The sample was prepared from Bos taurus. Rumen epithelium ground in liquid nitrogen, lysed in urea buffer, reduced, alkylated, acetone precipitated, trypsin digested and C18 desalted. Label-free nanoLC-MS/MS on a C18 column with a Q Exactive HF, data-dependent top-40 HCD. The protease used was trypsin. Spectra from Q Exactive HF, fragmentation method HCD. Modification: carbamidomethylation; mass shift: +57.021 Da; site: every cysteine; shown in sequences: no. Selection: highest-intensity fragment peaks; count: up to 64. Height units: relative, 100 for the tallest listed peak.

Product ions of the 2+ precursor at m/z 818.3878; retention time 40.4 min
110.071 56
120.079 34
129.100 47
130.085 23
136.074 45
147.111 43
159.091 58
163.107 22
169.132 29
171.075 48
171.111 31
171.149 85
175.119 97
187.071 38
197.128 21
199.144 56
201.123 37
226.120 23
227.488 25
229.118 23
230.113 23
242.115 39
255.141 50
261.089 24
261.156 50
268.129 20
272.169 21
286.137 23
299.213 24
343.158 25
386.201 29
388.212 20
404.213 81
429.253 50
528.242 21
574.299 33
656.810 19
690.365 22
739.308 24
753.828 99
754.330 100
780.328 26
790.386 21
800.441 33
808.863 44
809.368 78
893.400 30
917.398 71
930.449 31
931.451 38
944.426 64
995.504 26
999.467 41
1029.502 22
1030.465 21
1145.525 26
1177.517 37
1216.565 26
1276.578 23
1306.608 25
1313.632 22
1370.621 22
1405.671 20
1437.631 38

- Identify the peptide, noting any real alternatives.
  VVMEFLHECMVNK [99%]

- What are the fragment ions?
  {"y1": 147.11, "y2": 261.16, "y6": 780.33, "y7": 917.40, "y8": 1030.47, "y10": 1306.61, "y11": 1437.63, "b2": 199.14, "b9": 1145.53, "y1-NH3": 130.09, "a2": 171.15, "precursor-H2O^2+": 809.37, "immonium H": 110.07, "immonium F": 120.08}

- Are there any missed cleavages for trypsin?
  Zero missed sites.